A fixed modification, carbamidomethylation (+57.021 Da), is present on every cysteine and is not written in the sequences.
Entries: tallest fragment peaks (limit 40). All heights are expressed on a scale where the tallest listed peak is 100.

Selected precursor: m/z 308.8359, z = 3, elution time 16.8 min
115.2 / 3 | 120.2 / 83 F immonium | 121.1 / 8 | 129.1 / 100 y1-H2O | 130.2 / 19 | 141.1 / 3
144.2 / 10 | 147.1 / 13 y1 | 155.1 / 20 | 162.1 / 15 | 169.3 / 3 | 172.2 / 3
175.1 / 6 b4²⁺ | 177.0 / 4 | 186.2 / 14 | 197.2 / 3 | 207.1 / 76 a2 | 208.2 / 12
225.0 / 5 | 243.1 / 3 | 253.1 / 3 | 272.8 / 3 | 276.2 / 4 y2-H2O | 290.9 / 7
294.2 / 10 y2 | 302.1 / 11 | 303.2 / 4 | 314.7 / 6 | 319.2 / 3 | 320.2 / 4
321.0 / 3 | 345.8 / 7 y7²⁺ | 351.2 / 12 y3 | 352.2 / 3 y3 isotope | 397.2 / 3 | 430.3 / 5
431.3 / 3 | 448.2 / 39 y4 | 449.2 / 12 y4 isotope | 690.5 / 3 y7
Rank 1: SFGGKPGFK
Estimated probability: 0.99
Other candidates: none found
Modifications: none; Formula: C44H65N11O11; Monoisotopic mass: 923.4865 Da; Bonds covered: 6 of 8; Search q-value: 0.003; Protein: Pseudouridine synthase (KEC54_21785, A0AAX3WC06); Protein positions: 593-601; Species: Methylorubrum extorquens; Order not fixed by the main ion series: S1-F2

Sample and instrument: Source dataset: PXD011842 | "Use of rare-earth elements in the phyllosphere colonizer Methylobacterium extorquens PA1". organism=Methylorubrum extorquens PA1. Sample details: strain: PA1; material: bacterial cells. The peptides come from proteins digested with trypsin. Instrument: Orbitrap Fusion; fragmentation: HCD. Fragments were measured at unit resolution, so match them within 0.5 m/z.